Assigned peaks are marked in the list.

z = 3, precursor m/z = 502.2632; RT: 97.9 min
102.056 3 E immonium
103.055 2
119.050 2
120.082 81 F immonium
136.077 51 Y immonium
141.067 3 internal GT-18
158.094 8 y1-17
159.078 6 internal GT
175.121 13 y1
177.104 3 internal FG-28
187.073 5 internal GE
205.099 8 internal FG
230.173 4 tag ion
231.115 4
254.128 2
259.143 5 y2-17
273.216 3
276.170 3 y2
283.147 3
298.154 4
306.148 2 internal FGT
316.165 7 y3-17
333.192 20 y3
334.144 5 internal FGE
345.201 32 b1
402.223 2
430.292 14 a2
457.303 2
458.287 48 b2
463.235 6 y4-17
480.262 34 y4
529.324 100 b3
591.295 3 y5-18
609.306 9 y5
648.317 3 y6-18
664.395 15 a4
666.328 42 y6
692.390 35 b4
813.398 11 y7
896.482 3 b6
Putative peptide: [TMT6plex]-DLAYFGEFGTR (0.99)
Mods: a TMT 6/10/11-plex tag on the N-terminus
Calculated mass: 1503.7561 Da
Error: +7.8 ppm
Share of listed intensity explained: 96%
Backbone bonds with an ion: 10 of 10
Protein's organism: Desulfitobacterium hafniense

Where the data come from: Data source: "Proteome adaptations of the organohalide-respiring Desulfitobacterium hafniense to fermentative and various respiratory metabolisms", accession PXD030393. Species of origin: Desulfitobacterium hafniense DCB-2. Cell pellets sonicated, SDS-solubilised, FASP digestion with Lys-C/trypsin, TMT10plex labelling, pooled, OFF-Gel fractionation into 12 fractions; nano RP C18 LC on Orbitrap Fusion Lumos, top-speed DDA with HCD. Conditions of this sample: strain: DCB-2; material: cells; extract: OFF-Gel peptide fraction; fraction: 01. Cleaved with trypsin. The instrument was Orbitrap Fusion Lumos, and the fragmentation method was HCD.